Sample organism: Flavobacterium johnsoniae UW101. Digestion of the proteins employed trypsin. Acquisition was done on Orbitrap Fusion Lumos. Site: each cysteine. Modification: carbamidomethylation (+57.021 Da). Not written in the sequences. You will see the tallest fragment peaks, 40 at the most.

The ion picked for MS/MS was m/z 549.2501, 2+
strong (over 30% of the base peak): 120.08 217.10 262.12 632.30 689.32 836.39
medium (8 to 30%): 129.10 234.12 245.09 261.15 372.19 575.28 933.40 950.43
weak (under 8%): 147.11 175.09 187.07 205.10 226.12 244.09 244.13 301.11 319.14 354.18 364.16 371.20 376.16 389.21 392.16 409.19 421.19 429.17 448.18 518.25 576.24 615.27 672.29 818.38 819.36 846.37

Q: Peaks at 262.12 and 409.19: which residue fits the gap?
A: Taking the difference yields 147.07, in agreement with phenylalanine (F), residue mass 147.07.

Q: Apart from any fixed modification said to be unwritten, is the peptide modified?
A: The answer is no.

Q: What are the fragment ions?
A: y1 147.11; y2 261.15; y3 389.21; y4 518.25; y5 575.28; y6 632.30; y7 689.32; y8 836.39; y9 950.43; b2 262.12; b3 409.19; y1-H2O 129.10; y2-NH3 244.13; y3-H2O 371.20; y3-NH3 372.19; y6-NH3 615.27; y7-NH3 672.29; y8-H2O 818.38; y8-NH3 819.36; b2-NH3 245.09; b3-NH3 392.16; a2 234.12; int GE 187.07; int FG 205.10; int GGE 244.09; int GGGE 301.11; int NFG 319.14; int GEQN 429.17; imm(F) 120.08

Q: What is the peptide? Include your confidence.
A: FNFGGGEQNK
Reliability: 0.99

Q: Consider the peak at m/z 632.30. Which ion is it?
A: The ion y6 accounts for m/z 632.30: the last 6 residues (GGEQNK), charge 1+.